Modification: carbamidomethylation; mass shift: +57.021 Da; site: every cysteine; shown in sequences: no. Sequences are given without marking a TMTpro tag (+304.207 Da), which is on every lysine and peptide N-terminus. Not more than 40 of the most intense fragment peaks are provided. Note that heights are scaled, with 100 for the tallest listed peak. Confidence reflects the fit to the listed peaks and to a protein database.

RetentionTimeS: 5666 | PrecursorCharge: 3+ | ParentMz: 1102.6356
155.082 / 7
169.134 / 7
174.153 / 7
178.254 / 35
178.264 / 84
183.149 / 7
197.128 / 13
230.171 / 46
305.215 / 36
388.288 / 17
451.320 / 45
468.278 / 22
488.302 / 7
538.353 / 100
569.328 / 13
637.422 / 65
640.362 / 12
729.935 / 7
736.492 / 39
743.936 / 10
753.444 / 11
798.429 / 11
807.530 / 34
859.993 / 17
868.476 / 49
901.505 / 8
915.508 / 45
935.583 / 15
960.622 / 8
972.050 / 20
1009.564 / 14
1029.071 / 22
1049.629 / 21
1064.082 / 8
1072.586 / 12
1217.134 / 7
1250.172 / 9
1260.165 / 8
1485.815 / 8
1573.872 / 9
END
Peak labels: y1 at 451.320, y2 at 538.353, y3 at 637.422, y4 at 736.492, y5 at 807.530, y6 at 935.583, y7 at 1049.629, y13++ at 859.993, b1 at 468.278, b2 at 569.328, b3 at 640.362, b4 at 753.444, b5 at 868.476, b7++ at 743.936, b10++ at 915.508, b11++ at 972.050, b12++ at 1029.071, b13++ at 1072.586, b16++ at 1250.172, y11-H2O++ at 729.935, y14-H2O++ at 901.505, b13-NH3++ at 1064.082, intact tag at 305.215
Matches:
* YTALDKWTNQLNSLNQAVVSK [90%]
Formula: C130[13C]21H244N32[15N]6O43; Mass error: +7.5 ppm; Share of listed intensity explained: 68%; Bonds covered: 18 of 20; Organism: Mus musculus

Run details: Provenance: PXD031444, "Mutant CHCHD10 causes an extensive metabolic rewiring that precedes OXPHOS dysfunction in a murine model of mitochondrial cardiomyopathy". Species of origin: Mus musculus. The sample: material: heart. The enzyme used for digestion was trypsin. Spectra were recorded on Orbitrap Fusion Lumos using HCD fragmentation.